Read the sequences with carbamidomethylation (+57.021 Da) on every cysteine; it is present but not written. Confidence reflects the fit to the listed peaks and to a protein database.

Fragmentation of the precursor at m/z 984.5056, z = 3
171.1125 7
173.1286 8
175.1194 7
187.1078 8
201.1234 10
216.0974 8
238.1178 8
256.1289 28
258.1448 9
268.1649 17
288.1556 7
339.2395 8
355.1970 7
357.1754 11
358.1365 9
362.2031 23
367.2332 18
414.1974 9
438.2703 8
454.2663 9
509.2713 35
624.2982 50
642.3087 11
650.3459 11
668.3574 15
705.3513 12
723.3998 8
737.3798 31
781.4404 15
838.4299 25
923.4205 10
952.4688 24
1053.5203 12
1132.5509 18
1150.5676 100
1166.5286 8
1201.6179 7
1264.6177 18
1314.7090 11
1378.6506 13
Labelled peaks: y3 +SQK at 362.2031 | y4 +F at 509.2713 | y5 +D at 624.2982 | y6 +I at 737.3798 | y7 +T at 838.4299 | y8 +N at 952.4688 | y9 +T at 1053.5203 | y10 +P at 1150.5676 | y11 +N at 1264.6177 | y12 +N at 1378.6506 | b2 +VS at 187.1078 | y2-NH3 at 258.1448 | b3-H2O at 256.1289 | b8-H2O at 723.3998 | internal GL at 171.1125 | internal SI-CO at 173.1286 | internal SI at 201.1234 | internal TN at 216.0974 | internal PGL at 268.1649 | internal SSI at 288.1556 | internal ISPG at 355.1970 | internal PGLV at 367.2332 | internal PTNT at 414.1974 | internal PGLVA at 438.2703 | internal PTNTID at 642.3087
Best hit: VSSISPGLVATEIFTANNPTNTIDFSQK
Posterior probability: 90%
Other candidates: none close
PTMs: none | Theoretical neutral mass: 2950.4924 Da | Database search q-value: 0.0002 | Precursor neutral mass: 2950.495 Da | Order not shown by the fragments: V1-S2, S3-A16, S26-K28

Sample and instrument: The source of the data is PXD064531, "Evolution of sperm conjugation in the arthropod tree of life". Recorded for this sample: organism: Cuerna striata; material: spermatostyles (pooled from several males); extract: SDS-PAGE gel slice, in-gel tryptic digest; fraction: gel slice 4. Protein cleavage by trypsin. Acquired on Orbitrap Fusion Lumos.